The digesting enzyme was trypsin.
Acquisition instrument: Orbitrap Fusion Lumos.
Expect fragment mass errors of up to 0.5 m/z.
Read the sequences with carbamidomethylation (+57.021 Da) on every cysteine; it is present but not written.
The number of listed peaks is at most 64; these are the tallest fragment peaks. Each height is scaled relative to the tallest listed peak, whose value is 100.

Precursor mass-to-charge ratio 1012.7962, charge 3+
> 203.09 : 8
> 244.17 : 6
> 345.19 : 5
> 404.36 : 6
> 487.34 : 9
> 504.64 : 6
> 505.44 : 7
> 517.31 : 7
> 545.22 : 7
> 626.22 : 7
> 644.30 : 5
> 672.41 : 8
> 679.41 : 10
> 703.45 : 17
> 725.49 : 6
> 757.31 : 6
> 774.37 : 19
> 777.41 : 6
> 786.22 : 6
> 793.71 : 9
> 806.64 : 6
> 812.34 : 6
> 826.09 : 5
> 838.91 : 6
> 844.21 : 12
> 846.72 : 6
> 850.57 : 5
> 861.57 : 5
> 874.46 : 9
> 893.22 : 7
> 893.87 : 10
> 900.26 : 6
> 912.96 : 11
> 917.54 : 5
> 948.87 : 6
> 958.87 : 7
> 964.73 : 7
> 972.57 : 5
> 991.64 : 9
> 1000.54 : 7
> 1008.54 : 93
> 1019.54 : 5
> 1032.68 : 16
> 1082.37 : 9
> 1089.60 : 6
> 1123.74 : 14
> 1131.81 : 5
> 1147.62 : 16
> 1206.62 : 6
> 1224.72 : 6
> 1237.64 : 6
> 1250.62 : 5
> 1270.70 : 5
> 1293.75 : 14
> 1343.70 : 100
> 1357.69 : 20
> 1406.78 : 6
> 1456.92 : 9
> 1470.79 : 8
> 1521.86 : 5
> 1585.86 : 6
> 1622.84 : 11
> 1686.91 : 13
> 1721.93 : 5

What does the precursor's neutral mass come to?
Mass (neutral) 3035.367 Da, computed as (m/z − 1.00728) × 3.

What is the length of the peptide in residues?
28 residues.

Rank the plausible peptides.
MVNEDGEVVFMVTDISM(ox)DPHAGEIATGR
Match probability: 0.99

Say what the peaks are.
  203.09 a2 or y4^2
  345.19 b3
  404.36 y4
  487.34 b9^2
  517.31 y5
  679.41 y13^2
  703.45 y7
  757.31 b7-H2O
  774.37 y8
  793.71 y15^2
  844.21 y16^2
  874.46 b8
  893.87 y17^2
  958.87 y18^2
  991.64 y10-NH3
  1008.54 y10
  1032.68 y19^2
  1082.37 y20^2
  1123.74 y11 or b20-NH3^2
  1131.81 y21^2
  1224.72 y23^2
  1270.70 y12
  1343.70 b25-H2O^2
  1357.69 y13
  1470.79 y14
  1585.86 y15
  1686.91 y16

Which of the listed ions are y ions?
y4, y5, y7, y8, y10, y12, y13, y14, y15, y16, y17, y18, y19, y20, y21 and y23.

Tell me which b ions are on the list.
b3, b8 and b9.

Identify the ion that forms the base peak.
m/z: 1343.70 | Ion: b25-H2O^2 | Description: the first 25 residues (MVNEDGEVVFMVTDISMDPHAGEIA), charge 2+ after loss of water

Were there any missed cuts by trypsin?
Zero missed sites.